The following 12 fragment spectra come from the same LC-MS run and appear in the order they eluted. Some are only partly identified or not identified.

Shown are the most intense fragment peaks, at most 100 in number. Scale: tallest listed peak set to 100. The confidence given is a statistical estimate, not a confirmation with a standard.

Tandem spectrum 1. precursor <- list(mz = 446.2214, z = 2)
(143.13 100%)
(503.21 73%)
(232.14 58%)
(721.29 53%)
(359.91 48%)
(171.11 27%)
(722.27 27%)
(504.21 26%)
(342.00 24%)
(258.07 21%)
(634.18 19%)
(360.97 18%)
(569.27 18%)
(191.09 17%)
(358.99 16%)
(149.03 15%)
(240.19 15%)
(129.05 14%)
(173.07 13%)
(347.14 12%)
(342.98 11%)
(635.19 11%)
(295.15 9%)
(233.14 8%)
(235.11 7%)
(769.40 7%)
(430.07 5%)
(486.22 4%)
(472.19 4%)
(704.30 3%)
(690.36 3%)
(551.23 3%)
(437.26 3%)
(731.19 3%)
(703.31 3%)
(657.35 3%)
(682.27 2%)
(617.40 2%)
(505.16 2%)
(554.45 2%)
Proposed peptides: {"GLSMGVDGR": 0.99}
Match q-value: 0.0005
Interpreted peaks: a2 at 143.13, b2 at 171.11, y2 at 232.14, b3-H2O at 240.19, b3 at 258.07, y3 at 347.14, precursor-H2O^2 at 437.26, y5-NH3 at 486.22, y5 at 503.21, y5 isotope at 504.21, y6 at 634.18, y7-H2O at 703.31, y7-NH3 at 704.30, y7 at 721.29, y7 isotope at 722.27

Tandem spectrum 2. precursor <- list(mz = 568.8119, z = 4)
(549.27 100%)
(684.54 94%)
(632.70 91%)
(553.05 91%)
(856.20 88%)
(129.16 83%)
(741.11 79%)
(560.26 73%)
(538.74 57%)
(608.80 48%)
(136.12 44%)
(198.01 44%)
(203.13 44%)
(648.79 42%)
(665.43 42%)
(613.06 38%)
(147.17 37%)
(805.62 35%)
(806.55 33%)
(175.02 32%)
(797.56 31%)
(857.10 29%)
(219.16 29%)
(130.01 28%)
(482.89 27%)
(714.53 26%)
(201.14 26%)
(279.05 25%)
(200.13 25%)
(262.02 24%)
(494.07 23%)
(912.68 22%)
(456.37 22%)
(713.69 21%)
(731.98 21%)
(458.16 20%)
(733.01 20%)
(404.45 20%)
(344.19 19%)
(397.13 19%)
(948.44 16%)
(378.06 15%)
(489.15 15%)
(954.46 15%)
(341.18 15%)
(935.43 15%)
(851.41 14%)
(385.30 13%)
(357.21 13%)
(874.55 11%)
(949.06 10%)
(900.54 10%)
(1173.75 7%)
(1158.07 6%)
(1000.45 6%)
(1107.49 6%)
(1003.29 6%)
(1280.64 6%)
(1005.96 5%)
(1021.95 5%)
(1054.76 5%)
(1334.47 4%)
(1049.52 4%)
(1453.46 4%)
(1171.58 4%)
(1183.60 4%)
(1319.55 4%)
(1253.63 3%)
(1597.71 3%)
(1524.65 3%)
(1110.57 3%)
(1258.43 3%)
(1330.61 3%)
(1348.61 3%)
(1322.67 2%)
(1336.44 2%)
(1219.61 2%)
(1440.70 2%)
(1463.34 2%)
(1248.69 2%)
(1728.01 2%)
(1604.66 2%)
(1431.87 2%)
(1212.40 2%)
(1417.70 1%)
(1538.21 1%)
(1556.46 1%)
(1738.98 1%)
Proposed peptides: {"MM[Oxidation]VAITELAAKPAKFPRPER": 0.65, "M[Oxidation]MVAITELAAKPAKFPRPER": 0.30}
These differ only in where the modification sits.
Interpreted peaks, taking the likeliest candidate: y1 at 175.02, y3^2 at 201.14, b2 at 279.05, b3 at 378.06, y9^2 at 549.27, y16^3 at 608.80, y10^2 at 613.06, y17^3 at 632.70, y11^2 at 648.79, y18^3 at 665.43, y12^2 at 684.54, y19^3 at 714.53, y13-H2O^2 at 731.98, y13^2 at 741.11, y14^2 at 805.62, y15^2 at 856.20, y16^2 at 912.68, y17^2 or a9 at 948.44, y8 at 1000.45, b19^2 at 1049.52

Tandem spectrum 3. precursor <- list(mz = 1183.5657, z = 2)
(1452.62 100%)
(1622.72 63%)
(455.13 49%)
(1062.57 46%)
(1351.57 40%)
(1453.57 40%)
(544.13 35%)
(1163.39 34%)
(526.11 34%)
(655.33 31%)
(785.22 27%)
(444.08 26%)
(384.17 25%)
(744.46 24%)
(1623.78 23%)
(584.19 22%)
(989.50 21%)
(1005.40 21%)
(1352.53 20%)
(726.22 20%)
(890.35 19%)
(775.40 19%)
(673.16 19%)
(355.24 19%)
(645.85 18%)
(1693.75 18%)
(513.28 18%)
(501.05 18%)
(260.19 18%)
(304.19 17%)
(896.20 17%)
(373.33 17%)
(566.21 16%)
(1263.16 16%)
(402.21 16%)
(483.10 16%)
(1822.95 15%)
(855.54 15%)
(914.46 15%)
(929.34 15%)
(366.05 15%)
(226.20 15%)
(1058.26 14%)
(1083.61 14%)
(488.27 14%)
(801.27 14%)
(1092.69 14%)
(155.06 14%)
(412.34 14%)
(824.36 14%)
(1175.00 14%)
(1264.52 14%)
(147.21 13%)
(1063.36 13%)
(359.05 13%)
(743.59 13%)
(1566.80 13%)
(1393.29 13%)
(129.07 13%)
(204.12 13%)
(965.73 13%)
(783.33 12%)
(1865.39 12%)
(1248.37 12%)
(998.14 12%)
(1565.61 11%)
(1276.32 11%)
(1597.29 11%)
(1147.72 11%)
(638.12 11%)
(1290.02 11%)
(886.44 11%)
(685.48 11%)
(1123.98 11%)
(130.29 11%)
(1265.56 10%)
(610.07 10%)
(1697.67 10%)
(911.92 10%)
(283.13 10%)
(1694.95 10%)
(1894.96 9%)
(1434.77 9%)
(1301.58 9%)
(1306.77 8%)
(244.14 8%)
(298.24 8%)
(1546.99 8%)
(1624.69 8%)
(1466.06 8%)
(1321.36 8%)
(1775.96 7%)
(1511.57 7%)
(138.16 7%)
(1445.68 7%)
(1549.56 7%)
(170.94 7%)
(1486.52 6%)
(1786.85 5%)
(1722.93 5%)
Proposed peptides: {"ATAASAAEAGITSTTGDDSDEALLK": 0.99}
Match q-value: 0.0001
Interpreted peaks: y1-H2O at 129.07, y1 at 147.21, b2-H2O at 155.06, b3-H2O at 226.20, b3 at 244.14, y2 at 260.19, y3-H2O at 355.24, y3 at 373.33, b5-H2O at 384.17, b5 at 402.21, y4 at 444.08, b6-H2O at 455.13, b7-H2O at 526.11, b7 at 544.13, b8-H2O at 655.33, b8 at 673.16, b9-H2O at 726.22, b9 at 744.46, y7 at 775.40, b10-H2O or y15^2 at 783.33, b10 at 801.27, a11 at 886.44, y8 at 890.35, y18^2 at 911.92, b11 at 914.46, y9 at 1005.40, y10 at 1062.57, y11 at 1163.39, y12 at 1264.52, y12 isotope at 1265.56, y13 at 1351.57, y13 isotope at 1352.53, y14 at 1452.62, y14 isotope at 1453.57, y15 at 1565.61, y15 isotope at 1566.80, y16 at 1622.72, y16 isotope at 1623.78, y17 at 1693.75, y18 at 1822.95

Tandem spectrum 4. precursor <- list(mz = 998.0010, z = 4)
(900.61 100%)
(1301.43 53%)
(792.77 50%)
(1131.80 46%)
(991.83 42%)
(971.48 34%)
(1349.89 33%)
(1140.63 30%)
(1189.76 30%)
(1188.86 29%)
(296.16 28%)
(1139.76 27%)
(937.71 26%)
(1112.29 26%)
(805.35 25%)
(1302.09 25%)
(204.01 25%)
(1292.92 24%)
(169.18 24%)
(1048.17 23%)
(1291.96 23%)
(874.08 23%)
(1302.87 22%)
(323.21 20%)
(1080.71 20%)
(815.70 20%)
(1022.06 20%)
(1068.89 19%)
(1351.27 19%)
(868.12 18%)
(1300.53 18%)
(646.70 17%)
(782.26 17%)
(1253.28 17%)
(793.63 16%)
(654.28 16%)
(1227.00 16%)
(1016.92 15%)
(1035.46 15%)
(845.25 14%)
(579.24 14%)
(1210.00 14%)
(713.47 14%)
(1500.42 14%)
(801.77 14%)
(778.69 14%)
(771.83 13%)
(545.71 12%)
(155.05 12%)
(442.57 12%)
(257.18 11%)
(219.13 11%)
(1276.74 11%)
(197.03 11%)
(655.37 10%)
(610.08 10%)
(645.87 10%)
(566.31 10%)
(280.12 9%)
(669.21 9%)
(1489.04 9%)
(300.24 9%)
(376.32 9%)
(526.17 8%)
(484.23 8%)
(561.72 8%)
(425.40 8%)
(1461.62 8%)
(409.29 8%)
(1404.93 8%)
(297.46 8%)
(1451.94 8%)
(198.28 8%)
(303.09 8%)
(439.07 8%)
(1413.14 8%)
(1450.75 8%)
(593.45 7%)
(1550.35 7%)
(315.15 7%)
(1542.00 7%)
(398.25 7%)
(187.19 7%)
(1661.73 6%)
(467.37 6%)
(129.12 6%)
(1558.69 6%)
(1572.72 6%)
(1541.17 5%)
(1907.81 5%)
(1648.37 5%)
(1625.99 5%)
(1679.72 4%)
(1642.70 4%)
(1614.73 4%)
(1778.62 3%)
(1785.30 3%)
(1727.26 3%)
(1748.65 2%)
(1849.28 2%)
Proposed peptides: {"WIQCFNDVTAIIFVVASSSYNMVIREDNNTNRLR": 0.90}
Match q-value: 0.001
Interpreted peaks: y4^2 at 280.12, b2 at 300.24, b11^2 at 646.70, b6 at 792.77, b6 isotope at 793.63, y23^3 at 900.61, y9 at 1131.80, b11 at 1291.96, y23^2 at 1349.89, b12 at 1404.93, y27^2 at 1542.00, y14-H2O at 1727.26

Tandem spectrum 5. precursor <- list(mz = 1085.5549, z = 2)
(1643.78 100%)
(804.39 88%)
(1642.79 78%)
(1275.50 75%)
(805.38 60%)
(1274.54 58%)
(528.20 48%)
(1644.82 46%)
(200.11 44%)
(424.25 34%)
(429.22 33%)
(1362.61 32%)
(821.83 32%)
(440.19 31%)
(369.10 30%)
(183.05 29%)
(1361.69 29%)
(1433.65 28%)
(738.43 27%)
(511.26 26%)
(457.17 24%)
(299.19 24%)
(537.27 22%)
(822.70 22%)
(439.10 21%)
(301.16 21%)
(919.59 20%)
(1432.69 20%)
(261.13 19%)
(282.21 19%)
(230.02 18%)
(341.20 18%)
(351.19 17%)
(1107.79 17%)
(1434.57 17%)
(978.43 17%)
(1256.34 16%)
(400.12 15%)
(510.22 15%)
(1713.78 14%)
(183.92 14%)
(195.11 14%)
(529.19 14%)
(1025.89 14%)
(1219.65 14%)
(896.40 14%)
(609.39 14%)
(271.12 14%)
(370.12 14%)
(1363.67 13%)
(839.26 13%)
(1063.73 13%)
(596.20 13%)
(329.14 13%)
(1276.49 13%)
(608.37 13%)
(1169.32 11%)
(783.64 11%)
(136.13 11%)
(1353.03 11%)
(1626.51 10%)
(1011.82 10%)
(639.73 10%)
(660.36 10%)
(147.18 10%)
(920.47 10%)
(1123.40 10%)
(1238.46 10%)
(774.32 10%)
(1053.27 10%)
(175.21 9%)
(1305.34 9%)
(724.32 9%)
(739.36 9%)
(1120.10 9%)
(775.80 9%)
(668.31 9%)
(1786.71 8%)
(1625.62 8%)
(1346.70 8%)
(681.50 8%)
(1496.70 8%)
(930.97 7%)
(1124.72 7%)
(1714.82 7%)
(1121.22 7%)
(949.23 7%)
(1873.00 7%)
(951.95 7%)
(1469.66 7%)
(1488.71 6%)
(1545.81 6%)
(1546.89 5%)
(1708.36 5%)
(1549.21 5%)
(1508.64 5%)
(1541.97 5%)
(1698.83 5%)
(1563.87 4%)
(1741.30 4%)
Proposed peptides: {"AQVSAAPLASPEEDPVALYNK": 0.99}
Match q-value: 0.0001
Interpreted peaks: Y immonium at 136.13, y1 at 147.18, b2-NH3 at 183.05, b2 at 200.11, y2 at 261.13, a3 at 271.12, b3-NH3 at 282.21, b3 at 299.19, b4-NH3 at 369.10, y3 at 424.25, a5 at 429.22, b5-H2O at 439.10, b5-NH3 at 440.19, b5 at 457.17, b6-H2O at 510.22, b6-NH3 at 511.26, b6 at 528.20, b6 isotope at 529.19, y4 at 537.27, y5 or b7-NH3 at 608.37, y12^2 at 681.50, b8 at 738.43, b8 isotope at 739.36, y7 at 804.39, y15^2 at 821.83, b10 at 896.40, y8 at 919.59, y8 isotope at 920.47, y11 at 1274.54, y12 at 1361.69, y13 at 1432.69, y15 at 1642.79, y16 at 1713.78, y16 isotope at 1714.82

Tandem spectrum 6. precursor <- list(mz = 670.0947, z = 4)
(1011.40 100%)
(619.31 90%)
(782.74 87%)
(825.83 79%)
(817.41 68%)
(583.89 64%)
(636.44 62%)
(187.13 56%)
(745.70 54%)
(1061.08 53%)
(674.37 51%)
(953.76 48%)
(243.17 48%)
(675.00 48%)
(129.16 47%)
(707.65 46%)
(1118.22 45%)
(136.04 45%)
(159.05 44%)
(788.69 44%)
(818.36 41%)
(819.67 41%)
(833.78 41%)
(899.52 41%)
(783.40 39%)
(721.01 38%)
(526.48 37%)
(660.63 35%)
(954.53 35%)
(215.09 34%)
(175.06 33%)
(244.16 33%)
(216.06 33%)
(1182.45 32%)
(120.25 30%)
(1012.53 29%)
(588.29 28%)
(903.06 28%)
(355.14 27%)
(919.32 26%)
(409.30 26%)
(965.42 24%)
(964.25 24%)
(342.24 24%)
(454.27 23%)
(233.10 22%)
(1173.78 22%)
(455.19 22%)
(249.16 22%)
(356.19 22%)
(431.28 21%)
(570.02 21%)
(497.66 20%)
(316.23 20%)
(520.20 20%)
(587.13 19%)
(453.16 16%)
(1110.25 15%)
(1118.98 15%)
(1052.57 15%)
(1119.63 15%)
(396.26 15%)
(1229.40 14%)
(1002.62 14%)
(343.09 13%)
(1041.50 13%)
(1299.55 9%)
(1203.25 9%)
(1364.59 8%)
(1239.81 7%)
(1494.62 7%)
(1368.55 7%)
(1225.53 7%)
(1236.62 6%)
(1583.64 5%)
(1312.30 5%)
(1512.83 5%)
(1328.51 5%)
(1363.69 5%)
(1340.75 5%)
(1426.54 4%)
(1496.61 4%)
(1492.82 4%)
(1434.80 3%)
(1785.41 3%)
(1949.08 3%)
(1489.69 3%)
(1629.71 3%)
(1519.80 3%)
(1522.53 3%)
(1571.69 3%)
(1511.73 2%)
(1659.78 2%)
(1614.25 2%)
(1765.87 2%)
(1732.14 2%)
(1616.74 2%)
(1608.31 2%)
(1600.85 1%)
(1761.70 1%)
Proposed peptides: {"VSQQDVDTLLREGANSFGESLQKR": 0.99}
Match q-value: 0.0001
Interpreted peaks: F immonium at 120.25, a2 at 159.05, y1 at 175.06, b2 at 187.13, y5^2 at 316.23, y7^2 at 409.30, y3 at 431.28, y9^2 or y4-H2O at 526.48, y17^3 at 636.44, y18^3 at 674.37, y19^3 at 707.65, y20^3 at 745.70, y21^3 at 788.69, y7 at 817.41, y7 isotope at 818.36, y16^2 at 903.06, y17^2 at 953.76, y8 at 964.25, y18^2 at 1011.40, y20^2 at 1118.22, y21^2 at 1182.45, y11 at 1236.62, b14-H2O at 1494.62, b14 at 1512.83

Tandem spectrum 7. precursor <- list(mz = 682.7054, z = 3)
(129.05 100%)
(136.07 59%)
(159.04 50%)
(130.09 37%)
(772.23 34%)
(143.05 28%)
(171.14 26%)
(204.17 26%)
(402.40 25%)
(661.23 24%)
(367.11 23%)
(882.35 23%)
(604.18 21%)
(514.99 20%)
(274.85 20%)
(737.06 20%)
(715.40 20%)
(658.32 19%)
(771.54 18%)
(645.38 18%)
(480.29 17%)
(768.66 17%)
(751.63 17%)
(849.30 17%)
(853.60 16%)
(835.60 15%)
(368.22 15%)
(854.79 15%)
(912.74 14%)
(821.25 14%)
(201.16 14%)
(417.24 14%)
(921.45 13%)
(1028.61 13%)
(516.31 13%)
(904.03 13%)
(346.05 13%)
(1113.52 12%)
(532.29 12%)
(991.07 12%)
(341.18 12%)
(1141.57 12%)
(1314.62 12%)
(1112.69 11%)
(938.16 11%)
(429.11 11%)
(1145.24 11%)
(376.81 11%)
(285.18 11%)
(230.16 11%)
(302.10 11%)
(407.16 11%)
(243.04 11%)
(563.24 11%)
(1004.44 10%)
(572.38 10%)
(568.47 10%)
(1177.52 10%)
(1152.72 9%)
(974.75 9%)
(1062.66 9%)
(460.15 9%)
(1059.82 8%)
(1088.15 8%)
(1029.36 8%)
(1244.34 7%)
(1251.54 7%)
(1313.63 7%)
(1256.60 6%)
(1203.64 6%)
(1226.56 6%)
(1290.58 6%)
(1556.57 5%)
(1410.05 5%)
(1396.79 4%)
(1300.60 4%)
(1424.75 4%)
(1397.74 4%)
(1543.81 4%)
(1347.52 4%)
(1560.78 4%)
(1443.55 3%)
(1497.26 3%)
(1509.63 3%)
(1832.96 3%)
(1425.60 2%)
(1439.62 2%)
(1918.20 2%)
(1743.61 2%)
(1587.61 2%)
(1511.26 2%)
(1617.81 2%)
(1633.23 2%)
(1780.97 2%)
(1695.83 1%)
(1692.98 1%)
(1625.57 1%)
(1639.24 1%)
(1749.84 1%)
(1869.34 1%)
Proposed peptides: {"VALGYTQGDIGHALGILYGK": 0.99}
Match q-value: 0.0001
Interpreted peaks: y1-H2O at 129.05, Y immonium at 136.07, a2 at 143.05, b2 at 171.14, y2 at 204.17, b4 at 341.18, y3 at 367.11, y4 at 480.29, y10^2 at 514.99, b7-H2O at 715.40, y15^2 at 772.23, y16^2 at 853.60, y17^2 at 882.35, y10 at 1028.61, y11 at 1141.57, y12 at 1256.60, y13 at 1313.63, b14 at 1396.79, b14 isotope at 1397.74, y14-NH3 at 1424.75, y14-NH3 isotope at 1425.60

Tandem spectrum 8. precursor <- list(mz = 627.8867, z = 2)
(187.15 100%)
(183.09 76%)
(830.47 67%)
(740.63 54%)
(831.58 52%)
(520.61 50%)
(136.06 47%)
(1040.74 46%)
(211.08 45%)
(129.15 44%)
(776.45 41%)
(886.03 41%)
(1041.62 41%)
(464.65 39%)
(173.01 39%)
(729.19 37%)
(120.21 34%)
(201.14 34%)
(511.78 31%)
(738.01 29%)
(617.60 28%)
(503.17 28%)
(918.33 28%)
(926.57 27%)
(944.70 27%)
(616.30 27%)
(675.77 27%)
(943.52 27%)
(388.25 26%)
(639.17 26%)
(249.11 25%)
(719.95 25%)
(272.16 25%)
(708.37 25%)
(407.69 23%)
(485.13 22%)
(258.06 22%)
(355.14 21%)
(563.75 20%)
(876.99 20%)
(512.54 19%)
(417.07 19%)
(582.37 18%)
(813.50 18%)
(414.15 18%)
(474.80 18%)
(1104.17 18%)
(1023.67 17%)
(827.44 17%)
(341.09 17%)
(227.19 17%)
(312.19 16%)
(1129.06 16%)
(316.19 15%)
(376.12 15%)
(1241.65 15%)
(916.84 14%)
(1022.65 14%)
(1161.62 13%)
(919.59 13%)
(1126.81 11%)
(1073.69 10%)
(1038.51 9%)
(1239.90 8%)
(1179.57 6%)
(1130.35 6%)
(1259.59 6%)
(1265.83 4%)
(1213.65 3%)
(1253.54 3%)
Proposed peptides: {"TLPLTLLDLQK": 0.99}
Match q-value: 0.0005
Interpreted peaks: y1-H2O at 129.15, a2 at 187.15, y2-NH3 at 258.06, b3 at 312.19, y3 at 388.25, y4-H2O at 485.13, y4 at 503.17, y9^2 at 520.61, y5 at 616.30, b6 at 639.17, y6 at 729.19, y7-NH3 at 813.50, y7 at 830.47, y8-NH3 at 926.57, y8 at 943.52, y9-H2O at 1022.65, y9 at 1040.74

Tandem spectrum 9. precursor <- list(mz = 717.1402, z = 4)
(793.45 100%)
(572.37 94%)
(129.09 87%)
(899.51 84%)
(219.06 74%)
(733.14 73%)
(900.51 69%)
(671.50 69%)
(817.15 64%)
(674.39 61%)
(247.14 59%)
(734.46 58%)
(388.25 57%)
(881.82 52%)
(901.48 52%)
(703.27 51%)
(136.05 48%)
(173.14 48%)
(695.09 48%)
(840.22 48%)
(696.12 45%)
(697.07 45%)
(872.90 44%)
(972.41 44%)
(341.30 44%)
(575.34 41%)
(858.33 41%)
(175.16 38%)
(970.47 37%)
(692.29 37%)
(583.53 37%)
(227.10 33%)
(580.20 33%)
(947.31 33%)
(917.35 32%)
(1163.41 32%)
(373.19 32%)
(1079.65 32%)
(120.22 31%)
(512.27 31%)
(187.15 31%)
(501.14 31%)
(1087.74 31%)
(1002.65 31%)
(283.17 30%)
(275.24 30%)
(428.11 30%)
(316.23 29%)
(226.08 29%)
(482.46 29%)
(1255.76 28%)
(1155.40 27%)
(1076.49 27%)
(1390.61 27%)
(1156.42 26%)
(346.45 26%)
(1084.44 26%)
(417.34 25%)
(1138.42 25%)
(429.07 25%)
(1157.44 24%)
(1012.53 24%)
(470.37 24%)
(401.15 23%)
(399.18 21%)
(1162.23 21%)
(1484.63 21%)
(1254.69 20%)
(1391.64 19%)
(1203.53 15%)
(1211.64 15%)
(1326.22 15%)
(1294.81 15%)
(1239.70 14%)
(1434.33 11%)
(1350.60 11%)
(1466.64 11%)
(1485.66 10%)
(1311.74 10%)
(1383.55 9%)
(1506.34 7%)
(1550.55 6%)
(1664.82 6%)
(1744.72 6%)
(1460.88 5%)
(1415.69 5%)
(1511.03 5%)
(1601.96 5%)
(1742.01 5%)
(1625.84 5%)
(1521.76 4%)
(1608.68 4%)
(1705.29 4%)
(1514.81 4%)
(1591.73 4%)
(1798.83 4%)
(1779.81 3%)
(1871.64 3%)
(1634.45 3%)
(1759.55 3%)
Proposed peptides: {"VFTASSVPTENHITPGQSIDLVALLQK": 0.90}
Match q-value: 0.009
Interpreted peaks: F immonium at 120.22, y1-H2O at 129.09, a2 at 219.06, b2 at 247.14, y2 at 275.24, y3 at 388.25, b4-H2O at 401.15, y5 at 572.37, y6 at 671.50, b7-H2O at 674.39, b7 or b13^2 at 692.29, y24^3 at 840.22, y8 at 899.51, y9 at 1012.53, y20^2 at 1087.74, b24^2 at 1239.70, b13 or y26^2 at 1383.55, b14-H2O at 1466.64, b14 at 1484.63, b14 isotope at 1485.66

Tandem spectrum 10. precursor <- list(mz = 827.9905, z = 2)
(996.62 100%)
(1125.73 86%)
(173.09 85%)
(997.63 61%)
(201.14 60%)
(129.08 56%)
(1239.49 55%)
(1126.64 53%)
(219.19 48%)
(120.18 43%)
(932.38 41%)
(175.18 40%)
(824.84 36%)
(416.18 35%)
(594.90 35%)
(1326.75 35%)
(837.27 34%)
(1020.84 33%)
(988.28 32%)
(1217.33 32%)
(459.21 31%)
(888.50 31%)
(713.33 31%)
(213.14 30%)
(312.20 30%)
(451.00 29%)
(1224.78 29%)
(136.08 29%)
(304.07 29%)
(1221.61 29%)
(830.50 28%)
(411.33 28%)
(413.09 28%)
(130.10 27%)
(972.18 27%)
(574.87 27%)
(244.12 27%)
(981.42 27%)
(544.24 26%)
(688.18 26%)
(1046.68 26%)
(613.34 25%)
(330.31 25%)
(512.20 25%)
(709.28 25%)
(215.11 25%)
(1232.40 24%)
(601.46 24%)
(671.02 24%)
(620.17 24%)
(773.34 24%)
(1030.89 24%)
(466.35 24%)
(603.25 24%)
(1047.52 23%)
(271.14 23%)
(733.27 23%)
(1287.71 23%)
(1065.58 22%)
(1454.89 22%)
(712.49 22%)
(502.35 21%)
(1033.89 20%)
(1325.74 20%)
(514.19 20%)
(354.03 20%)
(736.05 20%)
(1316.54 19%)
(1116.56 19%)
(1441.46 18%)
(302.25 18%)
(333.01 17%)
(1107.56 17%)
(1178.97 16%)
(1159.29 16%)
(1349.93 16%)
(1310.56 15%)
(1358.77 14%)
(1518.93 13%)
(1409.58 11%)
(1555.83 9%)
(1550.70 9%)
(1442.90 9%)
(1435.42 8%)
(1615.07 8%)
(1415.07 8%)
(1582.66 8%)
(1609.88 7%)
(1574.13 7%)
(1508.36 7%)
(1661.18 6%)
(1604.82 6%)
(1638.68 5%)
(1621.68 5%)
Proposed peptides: {"TVETVEGGGIVVLLLR": 0.99}
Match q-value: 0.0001
Interpreted peaks: a2 at 173.09, y1 at 175.18, b2 at 201.14, y2-NH3 at 271.14, a3 at 302.25, b3-H2O at 312.20, b3 at 330.31, b4-H2O at 413.09, a5 at 502.35, b5-H2O at 512.20, y4 at 514.19, y5 at 613.34, y6 at 712.49, b8 at 773.34, b9 at 830.50, y10 at 996.62, y10 isotope at 997.63, y11 at 1125.73, y11 isotope at 1126.64, y12 at 1224.78, y13 at 1325.74, b14-H2O at 1349.93, y14 at 1454.89

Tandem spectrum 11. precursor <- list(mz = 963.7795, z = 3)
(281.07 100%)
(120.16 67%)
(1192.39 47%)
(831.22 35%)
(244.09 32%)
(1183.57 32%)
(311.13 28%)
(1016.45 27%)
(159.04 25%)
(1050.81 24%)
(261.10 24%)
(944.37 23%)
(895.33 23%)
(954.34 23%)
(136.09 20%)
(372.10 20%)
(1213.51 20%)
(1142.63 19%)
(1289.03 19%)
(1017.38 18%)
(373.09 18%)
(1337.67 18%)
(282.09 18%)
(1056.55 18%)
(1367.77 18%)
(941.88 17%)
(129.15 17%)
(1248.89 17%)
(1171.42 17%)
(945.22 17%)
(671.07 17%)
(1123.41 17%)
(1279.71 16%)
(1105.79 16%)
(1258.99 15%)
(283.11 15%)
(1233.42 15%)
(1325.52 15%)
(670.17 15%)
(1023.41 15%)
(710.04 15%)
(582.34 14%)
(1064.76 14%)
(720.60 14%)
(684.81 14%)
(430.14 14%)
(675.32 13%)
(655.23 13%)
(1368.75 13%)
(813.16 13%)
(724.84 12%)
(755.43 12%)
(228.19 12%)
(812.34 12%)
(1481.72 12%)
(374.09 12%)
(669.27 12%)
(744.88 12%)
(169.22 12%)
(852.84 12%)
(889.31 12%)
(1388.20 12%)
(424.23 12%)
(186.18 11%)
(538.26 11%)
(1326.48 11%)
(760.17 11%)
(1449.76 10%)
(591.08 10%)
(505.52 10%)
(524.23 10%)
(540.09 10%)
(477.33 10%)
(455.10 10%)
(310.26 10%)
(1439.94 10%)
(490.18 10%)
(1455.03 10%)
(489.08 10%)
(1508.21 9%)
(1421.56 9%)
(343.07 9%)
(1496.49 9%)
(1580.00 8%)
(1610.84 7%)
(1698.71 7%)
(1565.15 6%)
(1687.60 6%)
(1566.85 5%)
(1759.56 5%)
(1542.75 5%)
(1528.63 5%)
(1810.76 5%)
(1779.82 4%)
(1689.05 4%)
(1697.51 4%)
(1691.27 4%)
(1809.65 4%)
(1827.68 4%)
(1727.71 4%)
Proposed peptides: {"WANANEGGSEPVNLLAEDRDEDLLFD": 0.90}
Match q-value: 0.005
Interpreted peaks: F immonium at 120.16, W immonium at 159.04, y2 at 281.07, b3 at 372.10, b6-NH3 or y11^2 at 669.27, b14^2 at 720.60, b16^2 at 812.34, y15^2 at 889.31, b10 at 1016.45, b10 isotope at 1017.38, b22^2 at 1192.39, b23^2 at 1248.89, y11 at 1337.67

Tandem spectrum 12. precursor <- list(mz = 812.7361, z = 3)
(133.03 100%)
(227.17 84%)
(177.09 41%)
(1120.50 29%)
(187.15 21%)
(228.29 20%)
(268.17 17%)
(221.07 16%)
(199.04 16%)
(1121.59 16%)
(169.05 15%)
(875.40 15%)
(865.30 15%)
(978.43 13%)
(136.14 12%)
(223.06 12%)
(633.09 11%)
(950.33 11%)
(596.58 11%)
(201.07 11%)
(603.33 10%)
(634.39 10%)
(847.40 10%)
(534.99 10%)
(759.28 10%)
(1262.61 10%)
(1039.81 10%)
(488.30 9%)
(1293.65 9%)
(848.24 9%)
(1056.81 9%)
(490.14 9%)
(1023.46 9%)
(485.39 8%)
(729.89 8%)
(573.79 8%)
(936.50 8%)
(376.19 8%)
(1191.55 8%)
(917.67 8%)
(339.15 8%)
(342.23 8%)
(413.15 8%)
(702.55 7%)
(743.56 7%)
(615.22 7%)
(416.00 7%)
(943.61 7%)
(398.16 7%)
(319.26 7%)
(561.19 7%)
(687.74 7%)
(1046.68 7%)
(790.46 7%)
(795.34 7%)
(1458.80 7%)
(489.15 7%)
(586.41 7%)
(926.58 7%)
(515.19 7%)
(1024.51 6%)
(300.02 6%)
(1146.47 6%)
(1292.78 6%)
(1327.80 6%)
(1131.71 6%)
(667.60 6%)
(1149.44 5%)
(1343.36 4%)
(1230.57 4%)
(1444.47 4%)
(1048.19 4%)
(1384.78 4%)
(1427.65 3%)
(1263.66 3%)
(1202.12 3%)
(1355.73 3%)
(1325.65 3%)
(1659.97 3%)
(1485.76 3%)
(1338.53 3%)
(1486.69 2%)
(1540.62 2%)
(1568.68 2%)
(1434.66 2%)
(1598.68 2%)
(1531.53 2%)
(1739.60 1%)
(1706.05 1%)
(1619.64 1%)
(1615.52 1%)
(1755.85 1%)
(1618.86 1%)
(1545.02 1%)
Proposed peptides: {"TLSGFDDEIPVAAPSFWDLEVK": 0.90}
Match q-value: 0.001
Interpreted peaks: a2 at 187.15, y4 at 488.30, y10^2 at 596.58, y5 at 603.33, y13^2 at 729.89, b8-H2O at 847.40, b8 at 865.30, b17^2 at 917.67, y7 at 936.50, a9 at 950.33, b9 at 978.43, y8 at 1023.46, y8 isotope at 1024.51, y18^2 at 1039.81, y9 at 1120.50, y9 isotope at 1121.59, y10 at 1191.55, y11 at 1262.61, y11 isotope at 1263.66, y13 at 1458.80

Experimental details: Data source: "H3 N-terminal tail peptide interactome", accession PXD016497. Taxon: Xenopus laevis. Sample details: material: egg extract; extract: biotinylated H3.3 N-terminal tail peptide pull-down, streptavidin beads. The sample was digested using trypsin. Note that the data were acquired on Orbitrap Fusion with HCD fragmentation. Fragment masses are of low resolution, good to about 0.5 m/z.